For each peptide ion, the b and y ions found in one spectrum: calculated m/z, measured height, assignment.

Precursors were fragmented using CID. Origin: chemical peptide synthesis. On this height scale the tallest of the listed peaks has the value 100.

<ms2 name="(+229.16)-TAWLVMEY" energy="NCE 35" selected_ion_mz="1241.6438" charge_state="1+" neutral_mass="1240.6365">
<masses>402.2550 588.3343 701.4184 800.4868 931.5273 1060.5698</masses>
<heights>8 27 51 73 48 100</heights>
<ion>"b2" "b3" "b4" "b5" "b6" "b7"</ion>
</ms2>

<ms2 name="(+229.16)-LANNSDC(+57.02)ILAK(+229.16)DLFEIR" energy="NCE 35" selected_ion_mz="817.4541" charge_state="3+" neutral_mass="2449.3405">
<masses>288.2030 343.2543 414.2914 417.2456 528.3343 564.3140 575.3451 610.8636 642.3773 667.4057 677.3981 723.9477 729.4092 792.4250 803.9631 829.9686 844.4362 861.4765 887.4821 904.9926 944.0242 962.0140 1004.4669 1017.5583 1019.0355 1054.5541 1082.0796 1117.5509 1138.6217 1149.6830 1220.7201 1230.6350 1301.6721 1333.8041</masses>
<heights>18 6 5 2 3 3 3 5 6 6 44 2 2 4 44 4 25 3 94 4 10 4 7 14 8 11 100 4 32 7 5 3 2 3</heights>
<ion>"y2" "b1" "b2" "y3" "b3" "y4" "y7 2+" "y8 2+" "b4" "y9 2+" "y5" "y10 2+" "b5" "y6" "y11 2+" "b11 2+" "b6" "y12 2+" "b12 2+" "y13 2+" "b13 2+" "y14 2+" "b7" "b14 2+" "y15 2+" "y16 2+" "b15 2+" "b8" "b16 2+" "y7" "y8" "b9" "b10" "y9"</ion>
</ms2>

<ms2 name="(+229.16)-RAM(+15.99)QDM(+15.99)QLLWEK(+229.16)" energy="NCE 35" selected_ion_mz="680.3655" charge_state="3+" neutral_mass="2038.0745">
<masses>376.2757 424.2183 505.3183 561.7653 604.3438 618.3073 691.3976 767.8890 804.4817 832.4103 1192.6598</masses>
<heights>50 88 62 25 25 88 100 25 62 25 25</heights>
<ion>"y1" "b5 2+" "y2" "b7 2+" "b3" "b8 2+" "y3" "b10 2+" "y4" "b11 2+" "y7"</ion>
</ms2>

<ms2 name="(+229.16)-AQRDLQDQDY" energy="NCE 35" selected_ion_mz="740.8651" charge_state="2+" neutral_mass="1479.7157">
<masses>301.2073 407.2426 429.2659 471.2719 528.7854 540.1936 585.3670 592.8147 650.3282 700.3940 781.3363 813.4780 941.5366 1052.4644 1056.5636 1180.5229</masses>
<heights>2 3 2 9 70 1 3 11 100 14 3 2 3 1 5 1</heights>
<ion>"b1" "b5 2+" "b2" "b6 2+" "b7 2+" "y4" "b3" "b8 2+" "b9 2+" "b4" "y6" "b5" "b6" "y8" "b7" "y9"</ion>
</ms2>

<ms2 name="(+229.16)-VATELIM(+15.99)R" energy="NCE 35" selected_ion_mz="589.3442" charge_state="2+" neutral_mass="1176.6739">
<masses>548.3225 630.3660 743.4501 856.5341</masses>
<heights>50 100 50 50</heights>
<ion>"y4" "b4" "b5" "b6"</ion>
</ms2>

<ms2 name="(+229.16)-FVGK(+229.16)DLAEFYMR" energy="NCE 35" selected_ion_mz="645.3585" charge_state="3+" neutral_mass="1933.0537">
<masses>306.1594 377.2386 445.7968 469.2228 476.3070 503.3103 522.7446 533.3285 559.8524 595.3709 616.2912 659.8922 701.3735 729.8843 733.4264 745.3338 779.4185 814.9581 816.3709 880.4783 890.5864 929.4550 1044.4819 1401.7397</masses>
<heights>2 16 5 3 6 88 2 4 22 30 44 79 4 25 71 6 44 60 20 31 100 48 3 2</heights>
<ion>"y2" "b1" "b4 2+" "y3" "b2" "b5 2+" "y8 2+" "b3" "b6 2+" "b7 2+" "y4" "b8 2+" "y9 2+" "y10 2+" "b9 2+" "y5" "y11 2+" "b10 2+" "y6" "b11 2+" "b4" "y7" "y8" "y9"</ion>
</ms2>